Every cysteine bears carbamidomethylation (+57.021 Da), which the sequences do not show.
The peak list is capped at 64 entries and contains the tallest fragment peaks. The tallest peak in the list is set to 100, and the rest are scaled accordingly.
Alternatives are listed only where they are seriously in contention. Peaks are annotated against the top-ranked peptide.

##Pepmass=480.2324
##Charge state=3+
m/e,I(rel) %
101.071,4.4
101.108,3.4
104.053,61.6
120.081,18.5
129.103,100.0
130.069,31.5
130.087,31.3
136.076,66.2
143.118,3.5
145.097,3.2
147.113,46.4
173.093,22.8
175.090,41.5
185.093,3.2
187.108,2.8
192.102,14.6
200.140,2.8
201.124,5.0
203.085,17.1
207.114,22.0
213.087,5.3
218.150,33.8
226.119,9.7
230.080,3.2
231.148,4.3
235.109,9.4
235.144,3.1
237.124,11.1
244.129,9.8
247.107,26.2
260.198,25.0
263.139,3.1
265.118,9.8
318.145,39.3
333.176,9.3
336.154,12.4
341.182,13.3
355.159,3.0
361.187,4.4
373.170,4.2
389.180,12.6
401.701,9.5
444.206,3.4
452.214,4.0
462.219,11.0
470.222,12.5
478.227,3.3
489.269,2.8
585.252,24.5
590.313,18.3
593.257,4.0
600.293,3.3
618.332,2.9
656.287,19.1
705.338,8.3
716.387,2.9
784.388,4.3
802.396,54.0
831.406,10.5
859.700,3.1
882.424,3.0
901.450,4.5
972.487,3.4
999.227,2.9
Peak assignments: y(1)+ +K at 147.11 | y(2)+ +A at 218.15 | y(3)+ +D at 333.18 | y(4)+ +E at 462.22 | y(5)+ +K at 590.31 | y(6)+ +D at 705.34 | y(7)+ +P at 802.40 | y(7)++ at 401.70 | b(2)+ +MA at 203.09 | y(1)-H2O+ at 129.10 | y(1)-NH3+ at 130.09 | y(2)-H2O+ at 200.14 | y(2)-NH3+ at 201.12 | y(4)-H2O+ at 444.21 | y(7)-H2O+ at 784.39 | a(2)+ at 175.09 | internal TA-CO at 145.10 | internal TA at 173.09 | internal PD-CO at 185.09 | internal AY-CO at 207.11 | internal PD at 213.09 | internal AY at 235.11 | internal YT-CO at 237.12 | internal DK at 244.13 | internal YT-H2O at 247.11 | internal YT at 265.12 | internal AYT-H2O at 318.15 | internal AYT at 336.15 | internal PDK at 341.18 | internal DKE-H2O at 355.16 | internal DKE at 373.17 | internal PDKE at 470.22 | internal PDKED at 585.25 | internal PDKEDA at 656.29 | K immonium at 101.11 | M immonium at 104.05 | Y immonium at 136.08
Top hit: MAYTAVPDKEDAK
Confidence in the match: 99%
Chemical formula: C62H99N15O22S; Monoisotopic mass: 1437.6810 Da; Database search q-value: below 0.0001; Protein's organism: Neurospora crassa; Measured neutral mass: 1437.675 Da; Order not shown by the fragments: M1-A2, Y3-V6

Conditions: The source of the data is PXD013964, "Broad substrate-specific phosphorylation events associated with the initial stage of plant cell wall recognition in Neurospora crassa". Taxonomy: Neurospora crassa. The sample: strain: FGSC 2489; genotype: wild type; medium: Vogel's salts, pre-grown on 2% sucrose; treatment: D-galacturonic acid + L-rhamnose; dose: 1 mM each; time: 2 minute. The protease here was trypsin. Source instrument: Q Exactive.